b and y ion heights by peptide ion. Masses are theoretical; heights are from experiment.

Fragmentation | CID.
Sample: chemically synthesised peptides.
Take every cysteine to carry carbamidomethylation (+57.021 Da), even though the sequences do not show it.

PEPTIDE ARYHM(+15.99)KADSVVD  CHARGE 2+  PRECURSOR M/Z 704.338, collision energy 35
233.11 2 y2
332.18 1 y3
391.21 1 b3
402.20 1 b6++
419.21 1 y4
495.23 6 b8++
528.27 14 b4
538.75 8 b9++
588.28 69 b10++
605.28 6 y6
637.82 100 b11++
668.82 1 y11++
675.30 10 b5
733.37 3 y7
803.40 7 b6
874.44 7 b7
880.41 2 y8
989.46 12 b8
1017.47 1 y9
1175.56 1 b10

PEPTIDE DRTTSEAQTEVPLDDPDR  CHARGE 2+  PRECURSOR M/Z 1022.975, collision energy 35
290.15 1 y2
373.18 1 b3
387.20 86 y3
474.23 1 b4
495.73 1 b9++
502.23 32 y4
560.25 2 b10++
561.26 3 b5
617.25 1 y5
658.31 4 b12++
678.33 3 y12++
690.31 8 b6
730.34 2 y6
761.34 7 b7
786.36 2 y14++
827.39 22 y7
836.89 2 y15++
878.41 1 b16++
889.40 9 b8
926.46 18 y8
935.92 1 b17++
965.46 94 y17++
990.45 23 b9
1055.50 2 y9
1119.49 18 b10
1156.55 2 y10
1218.56 11 b11
1284.61 3 y11
1355.64 10 y12
1428.70 11 b13
1484.69 2 y13
1543.72 70 b14
1571.72 1 y14
1658.75 100 b15
1672.77 1 y15
1755.80 2 b16
1773.81 2 y16
1870.83 13 b17

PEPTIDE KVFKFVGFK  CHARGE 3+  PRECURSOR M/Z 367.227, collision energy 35
147.11 6 y1
188.12 1 b3++
225.64 4 y4++
228.17 2 b2
252.17 3 b4++
294.18 2 y2
299.17 36 y5++
325.70 8 b5++
351.20 52 y3
363.22 1 y6++
375.24 6 b3
436.76 60 y7++
450.27 34 y4
477.28 1 b8++
486.29 100 y8++
503.33 15 b4
597.34 15 y5
650.40 1 b5
725.43 5 y6
749.47 1 b6
872.50 1 y7

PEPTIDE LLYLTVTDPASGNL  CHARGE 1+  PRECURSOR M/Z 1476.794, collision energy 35
503.32 3 b4
558.29 43 y6
673.32 9 y7
774.36 26 y8
804.49 3 b7
873.43 4 y9
919.51 38 b8
974.48 17 y10
1016.57 9 b9
1087.56 30 y11
1087.60 30 b10
1174.64 17 b11
1231.66 22 b12
1250.63 12 y12
1345.70 100 b13

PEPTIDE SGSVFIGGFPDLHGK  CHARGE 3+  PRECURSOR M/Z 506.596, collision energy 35
145.06 2 b2
147.11 1 y1
171.10 1 y3++
204.13 2 y2
227.64 1 y4++
232.09 7 b3
285.16 9 y5++
331.16 5 b4
333.68 17 y6++
341.19 1 y3
407.22 1 y7++
435.73 5 y8++
454.28 2 y4
464.24 28 y9++
478.23 6 b5
520.78 33 y10++
569.30 1 y5
591.31 3 b6
594.31 100 y11++
643.85 46 y12++
648.34 2 b7
657.83 1 b13++
666.36 16 y6
686.34 2 b14++
687.36 91 y13++
705.36 2 b8
715.88 11 y14++
813.43 1 y7
852.43 1 b9
870.45 1 y8
927.47 3 y9
1040.55 1 y10
1064.50 1 b11

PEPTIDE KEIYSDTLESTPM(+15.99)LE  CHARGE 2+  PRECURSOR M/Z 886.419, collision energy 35
258.14 1 b2
261.14 2 y2
371.23 5 b3
408.18 2 y3
419.20 1 b7++
505.23 88 y4
534.29 8 b4
540.27 1 b9++
606.28 19 y5
621.32 5 b5
634.31 1 b11++
693.31 12 y6
736.35 12 b6
756.35 16 b13++
812.89 39 b14++
822.35 28 y7
837.40 14 b7
935.44 8 y8
950.48 36 b8
1036.49 7 y9
1079.53 62 b9
1151.51 2 y10
1166.56 24 b10
1238.55 8 y11
1267.61 100 b11
1364.66 1 b12
1401.61 10 y12
1511.69 6 b13
1514.69 2 y13
1624.78 1 b14
1643.74 1 y14

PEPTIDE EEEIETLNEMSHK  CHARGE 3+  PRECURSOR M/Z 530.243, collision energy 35
186.11 1 y3++
251.63 1 y4++
259.09 1 b2
284.17 1 y2
316.15 1 y5++
371.20 4 y3
373.17 7 y6++
388.14 1 b3
429.71 10 y7++
480.23 31 y8++
501.22 1 b4
502.24 2 y4
544.76 100 y9++
601.30 63 y10++
630.26 1 b5
631.29 1 y5
665.82 60 y11++
721.81 1 b12++
730.34 1 y12++
731.31 1 b6
745.33 1 y6
844.39 1 b7
858.41 1 y7
958.44 1 b8
959.46 1 y8
1087.48 1 b9
1088.50 1 y9
1305.55 1 b11

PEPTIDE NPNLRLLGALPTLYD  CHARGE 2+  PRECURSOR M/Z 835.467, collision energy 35
297.11 2 y2
326.15 1 b3
410.19 2 y3
411.25 1 b7++
439.23 1 b4
475.28 5 b9++
511.24 1 y4
531.82 2 b10++
580.35 1 b11++
595.33 3 b5
608.29 71 y5
630.87 7 b12++
672.90 1 y12++
687.42 15 b13++
708.42 4 b6
721.38 32 y6
729.92 1 y13++
768.95 44 b14++
778.45 7 y14++
792.41 4 y7
821.50 20 b7
849.44 6 y8
878.52 7 b8
949.56 40 b9
962.52 3 y9
1062.64 100 b10
1075.60 2 y10
1159.69 1 b11
1231.70 3 y11
1260.74 4 b12
1344.79 3 y12
1373.83 4 b13
1458.83 1 y13
1536.89 1 b14

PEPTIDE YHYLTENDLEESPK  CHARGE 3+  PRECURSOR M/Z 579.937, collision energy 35
244.17 10 y2
289.14 1 b4++
295.15 2 y5++
301.13 5 b2
331.20 18 y3
339.67 2 b5++
351.69 13 y6++
404.19 9 b6++
409.20 5 y7++
460.24 47 y4
461.21 22 b7++
464.19 5 b3
466.22 28 y8++
518.72 48 b8++
530.74 5 y9++
589.28 100 y5
637.81 1 y11++
639.79 18 b10++
678.32 8 b5
702.37 43 y6
704.31 14 b11++
719.34 4 y12++
747.82 18 b12++
787.87 2 y13++
807.37 20 b6
817.39 18 y7
921.41 4 b7
931.44 14 y8
1036.44 18 b8
1060.48 1 y9
1149.52 2 b9
1161.53 1 y10
1274.61 1 y11
1278.56 1 b10